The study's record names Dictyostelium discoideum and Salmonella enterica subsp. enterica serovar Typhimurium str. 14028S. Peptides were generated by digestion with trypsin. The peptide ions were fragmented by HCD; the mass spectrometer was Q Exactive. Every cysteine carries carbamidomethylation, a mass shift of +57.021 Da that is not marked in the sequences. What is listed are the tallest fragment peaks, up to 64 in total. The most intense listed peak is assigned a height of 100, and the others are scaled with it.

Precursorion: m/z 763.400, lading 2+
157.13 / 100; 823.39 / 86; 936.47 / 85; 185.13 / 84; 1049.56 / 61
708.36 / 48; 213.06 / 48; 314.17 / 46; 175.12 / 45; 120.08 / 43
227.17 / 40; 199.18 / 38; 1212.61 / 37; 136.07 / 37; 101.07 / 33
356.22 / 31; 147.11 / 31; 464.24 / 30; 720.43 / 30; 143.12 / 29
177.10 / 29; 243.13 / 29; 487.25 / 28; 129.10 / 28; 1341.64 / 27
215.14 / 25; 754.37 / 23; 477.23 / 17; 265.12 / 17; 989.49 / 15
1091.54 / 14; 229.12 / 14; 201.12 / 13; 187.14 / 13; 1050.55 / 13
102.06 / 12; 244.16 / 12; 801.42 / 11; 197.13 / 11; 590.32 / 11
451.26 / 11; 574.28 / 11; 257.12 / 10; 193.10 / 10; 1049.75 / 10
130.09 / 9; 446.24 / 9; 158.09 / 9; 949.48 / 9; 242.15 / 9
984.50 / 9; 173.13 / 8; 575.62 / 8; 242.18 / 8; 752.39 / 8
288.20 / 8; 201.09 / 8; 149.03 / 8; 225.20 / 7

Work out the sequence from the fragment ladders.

The neutral mass of the precursor (m/z 763.400, 2+) is 1524.785 Da.

The y ladder begins at 19.018 (water plus a proton) and is read from the C-terminus:
y1 175.12: +156.10 = R
y2 288.20: +113.08 = L/I
y3 451.26: +163.06 = Y
y5 708.36: +257.10 = a gap consistent with A + W, or C(+57.02) + P, or E + Q
y6 823.39: +115.03 = D
y7 936.47: +113.08 = L/I
y8 1049.56: +113.09 = L/I
y9 1212.61: +163.05 = Y
y10 1341.64: +129.03 = E
From the final y ion to the whole peptide (MH+): 184.15 = an unassigned stretch

b ladder from the N-terminus, baseline proton = 1.007:
b2 185.13: +184.12 = a gap consistent with A + L/I
b3 314.17: +129.04 = E
b4 477.23: +163.06 = Y
b5 590.32: +113.09 = L/I

What the steps support is [184.12]EYLLD[257.10]YLR; they leave the rest open. Any L could be I.

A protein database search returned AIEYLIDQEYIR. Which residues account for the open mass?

- AI: calculated 184.121, observed 184.12
- QE: calculated 257.101, observed 257.10
Its calculated mass is 1524.782 Da, and the precursor gives 1524.785.

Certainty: 99%
Identified fragments: y1+ 175.12 | y2+ 288.20 | y3+ 451.26 | y5+ 708.36 | y6+ 823.39 | y7+ 936.47 | y8+ 1049.56 | y9+ 1212.61 | y10+ 1341.64 | b2+ 185.13 | b3+ 314.17 | b4+ 477.23 | b5+ 590.32 | y1-NH3+ 158.09 | a2+ 157.13 | int. LI-CO 199.18 | int. ID-CO 201.12 | int. IE-CO 215.14 | int. LI 227.17 | int. ID 229.12 | int. IE 243.13 | Q immonium 101.07 | E immonium 102.06 | Y immonium 136.07